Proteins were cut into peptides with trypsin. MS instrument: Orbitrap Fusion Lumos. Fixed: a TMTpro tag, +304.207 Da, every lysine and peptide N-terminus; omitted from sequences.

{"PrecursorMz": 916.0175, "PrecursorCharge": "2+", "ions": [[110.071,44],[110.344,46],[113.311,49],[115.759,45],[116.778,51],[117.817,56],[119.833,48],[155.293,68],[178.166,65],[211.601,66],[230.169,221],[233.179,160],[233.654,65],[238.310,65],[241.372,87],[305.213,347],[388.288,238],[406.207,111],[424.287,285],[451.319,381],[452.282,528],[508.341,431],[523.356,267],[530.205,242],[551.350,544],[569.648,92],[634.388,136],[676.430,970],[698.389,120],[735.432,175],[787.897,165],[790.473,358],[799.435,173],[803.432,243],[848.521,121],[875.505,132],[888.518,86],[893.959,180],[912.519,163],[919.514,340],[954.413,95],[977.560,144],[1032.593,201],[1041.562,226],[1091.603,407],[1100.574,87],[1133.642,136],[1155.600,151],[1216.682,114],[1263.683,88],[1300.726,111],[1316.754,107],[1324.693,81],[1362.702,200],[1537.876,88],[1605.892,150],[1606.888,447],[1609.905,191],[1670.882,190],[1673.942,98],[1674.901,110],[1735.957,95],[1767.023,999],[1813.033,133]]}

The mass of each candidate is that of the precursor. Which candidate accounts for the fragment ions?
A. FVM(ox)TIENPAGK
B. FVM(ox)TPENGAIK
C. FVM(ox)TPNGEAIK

FVM(ox)TIENPAGK, option A. How many b and y ions does each candidate match? 14 for A, 7 for B and 7 for C.

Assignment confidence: 99%
Annotation: {"451.319": "y1", "508.341": "y2", "676.430": "y4", "790.473": "y5", "919.514": "y6", "1032.593": "y7", "1133.642": "y8", "452.282": "b1", "551.350": "b2", "698.389": "b3", "799.435": "b4", "912.519": "b5", "1041.562": "b6", "1155.600": "b7", "1216.682": "y9-CH4SO", "634.388": "b3-CH4SO", "735.432": "b4-CH4SO", "848.521": "b5-CH4SO", "977.560": "b6-CH4SO", "1091.603": "b7-CH4SO", "1362.702": "b10-H2O", "424.287": "a1", "523.356": "a2", "305.213": "intact tag"}